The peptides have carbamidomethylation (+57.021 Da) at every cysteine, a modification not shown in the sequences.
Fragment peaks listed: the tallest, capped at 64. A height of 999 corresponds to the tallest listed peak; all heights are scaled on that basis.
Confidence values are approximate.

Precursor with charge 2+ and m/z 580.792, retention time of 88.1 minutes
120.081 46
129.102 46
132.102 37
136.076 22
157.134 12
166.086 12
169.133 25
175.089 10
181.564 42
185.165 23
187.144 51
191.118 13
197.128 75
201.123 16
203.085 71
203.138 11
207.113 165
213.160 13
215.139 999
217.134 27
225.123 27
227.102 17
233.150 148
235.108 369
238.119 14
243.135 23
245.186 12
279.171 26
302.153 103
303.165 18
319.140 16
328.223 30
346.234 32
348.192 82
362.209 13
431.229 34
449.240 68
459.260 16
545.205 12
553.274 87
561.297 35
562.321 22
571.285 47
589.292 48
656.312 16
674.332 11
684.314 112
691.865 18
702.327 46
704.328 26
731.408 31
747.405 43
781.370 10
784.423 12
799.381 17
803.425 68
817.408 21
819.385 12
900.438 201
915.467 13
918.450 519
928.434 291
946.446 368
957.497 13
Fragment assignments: 215.14 is y2 | 918.45 is y8 | 946.45 is b8 | 928.43 is b8-H2O | 900.44 is y8-H2O | 684.31 is b6-H2O | 553.27 is b5-H2O | 197.13 is y2-H2O | 803.43 is y7 | 571.29 is b5 | 120.08 is immonium F | 702.33 is b6 | 225.12 is b2-H2O | 243.14 is b2 | 799.38 is b7 | 459.26 is y4 | 362.21 is y3 | 674.33 is a6 | 781.37 is b7-H2O
Proposed peptide: ELDGRMPFPV - almost certain
Modified residues: none; Molecular formula: C52H81N13O15S; Calculated monoisotopic mass: 1159.5696 Da; Share of listed intensity explained: 61%; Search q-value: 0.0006; Peptide ends: one end was not made by the enzyme

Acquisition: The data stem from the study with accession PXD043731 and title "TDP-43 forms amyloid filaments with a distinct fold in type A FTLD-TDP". Sample origin: Homo sapiens. The enzyme used for digestion was chymotrypsin. Measured on Orbitrap Eclipse (HCD).